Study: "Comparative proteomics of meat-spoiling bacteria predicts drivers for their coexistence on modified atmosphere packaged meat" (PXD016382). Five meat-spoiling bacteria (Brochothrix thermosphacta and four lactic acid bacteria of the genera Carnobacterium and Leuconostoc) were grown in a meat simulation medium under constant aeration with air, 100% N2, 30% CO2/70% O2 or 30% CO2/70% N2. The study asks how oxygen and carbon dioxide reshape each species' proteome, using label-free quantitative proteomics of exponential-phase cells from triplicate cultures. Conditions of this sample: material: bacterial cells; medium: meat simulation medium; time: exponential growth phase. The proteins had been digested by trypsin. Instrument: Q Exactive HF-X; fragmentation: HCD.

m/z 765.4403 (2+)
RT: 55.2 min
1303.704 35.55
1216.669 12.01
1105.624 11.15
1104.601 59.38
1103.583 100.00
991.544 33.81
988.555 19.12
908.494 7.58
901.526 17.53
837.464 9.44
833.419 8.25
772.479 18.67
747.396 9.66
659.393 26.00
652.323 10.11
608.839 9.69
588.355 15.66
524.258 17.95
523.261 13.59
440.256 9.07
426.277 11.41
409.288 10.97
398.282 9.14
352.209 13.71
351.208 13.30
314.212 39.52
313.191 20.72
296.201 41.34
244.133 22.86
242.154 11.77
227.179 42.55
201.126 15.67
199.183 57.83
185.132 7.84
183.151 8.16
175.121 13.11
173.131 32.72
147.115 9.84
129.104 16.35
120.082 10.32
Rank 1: LLSIN[Deamidated]SELATQALR - near certain, 99%
PTMs: deamidation on N5; Molecular formula: C66H116N18O23; Calculated monoisotopic mass: 1528.8461 Da; Precursor error: +13.0 ppm; Matched intensity: 63%; Bonds covered: 9 of 13; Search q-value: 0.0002
Assigned peaks:
1303.704 35.55 (y(12))
1216.669 12.01 (y(11))
1105.624 11.15 (unassigned)
1104.601 59.38 (unassigned)
1103.583 100.00 (y(10))
991.544 33.81 (unassigned)
988.555 19.12 (y(9))
908.494 7.58 (unassigned)
901.526 17.53 (y(8))
837.464 9.44 (unassigned)
833.419 8.25 (unassigned)
772.479 18.67 (y(7))
747.396 9.66 (unassigned)
659.393 26.00 (y(6))
652.323 10.11 (unassigned)
608.839 9.69 (y(11)(2+))
588.355 15.66 (y(5))
524.258 17.95 (unassigned)
523.261 13.59 (unassigned)
440.256 9.07 (unassigned)
426.277 11.41 (unassigned)
409.288 10.97 (b(4)-H2O)
398.282 9.14 (unassigned)
352.209 13.71 (unassigned)
351.208 13.30 (unassigned)
314.212 39.52 (b(3))
313.191 20.72 (internal QAL)
296.201 41.34 (b(3)-H2O)
244.133 22.86 (unassigned)
242.154 11.77 (unassigned)
227.179 42.55 (b(2))
201.126 15.67 (internal LS)
199.183 57.83 (a(2))
185.132 7.84 (internal LA)
183.151 8.16 (unassigned)
175.121 13.11 (y(1))
173.131 32.72 (internal LS-CO)
147.115 9.84 (unassigned)
129.104 16.35 (unassigned)
120.082 10.32 (unassigned)